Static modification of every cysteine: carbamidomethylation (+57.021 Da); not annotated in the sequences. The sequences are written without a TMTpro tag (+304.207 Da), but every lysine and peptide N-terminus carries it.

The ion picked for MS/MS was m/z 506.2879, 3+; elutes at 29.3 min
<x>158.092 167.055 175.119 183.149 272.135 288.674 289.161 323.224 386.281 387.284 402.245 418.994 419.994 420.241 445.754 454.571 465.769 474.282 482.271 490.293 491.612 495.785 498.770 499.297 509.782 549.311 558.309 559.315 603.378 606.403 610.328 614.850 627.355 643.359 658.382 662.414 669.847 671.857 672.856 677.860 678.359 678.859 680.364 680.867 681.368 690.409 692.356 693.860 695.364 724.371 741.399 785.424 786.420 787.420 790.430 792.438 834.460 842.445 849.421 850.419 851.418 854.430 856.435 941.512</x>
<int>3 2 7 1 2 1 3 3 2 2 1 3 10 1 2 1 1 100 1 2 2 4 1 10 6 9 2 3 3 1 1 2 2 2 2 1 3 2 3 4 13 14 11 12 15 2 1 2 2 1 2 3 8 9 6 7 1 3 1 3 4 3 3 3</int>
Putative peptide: DRVTNQPIGGR - 99%
Molecular formula: C57[13C]7H110N20[15N]2O20
Theoretical neutral mass: 1515.8442 Da
Precursor error: -1.6 ppm
Share of listed intensity explained: 20%
Cleavages seen: 10 of 10
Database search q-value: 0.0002
From protein: DNA-directed RNA polymerase I subunit RPA2 (POLR1B, Q9H9Y6)
Residues: 1019-1029
Measured neutral mass: 1515.842 Da
Residues the ladder does not order: none
Interpreted peaks: 499.297: y5, 549.311: y10^2+, 175.119: y1, 509.782: b6^2+, 842.445: y8, 941.512: y9, 158.092: y1-17, 559.315: b2-17, 289.161: y3, 614.850: b8^2+, 658.382: b3-17, 627.355: y6, 272.135: y3-17, 741.399: y7, 558.309: b7^2+, 445.754: b5^2+, 643.359: b9^2+, 288.674: b2^2+, 402.245: y4, 482.271: y5-17, 610.328: y6-17, 420.241: b1, 724.371: y7-17

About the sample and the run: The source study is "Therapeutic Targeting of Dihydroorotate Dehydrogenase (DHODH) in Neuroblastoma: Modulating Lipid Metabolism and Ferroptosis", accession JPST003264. The sample under study is from Homo sapiens. Experimental condition: strain: SK-N-BE(2)C; material: cells; medium: DMEM with 10% fetal bovine serum; mixed conditions: Regorafenib vs DMSO vehicle, DHODH shRNA knockdown vs LacZ control; fraction: fraction 7. Proteins were digested with trypsin. Peptides were fragmented with HCD and the spectra were recorded on Orbitrap Fusion Lumos.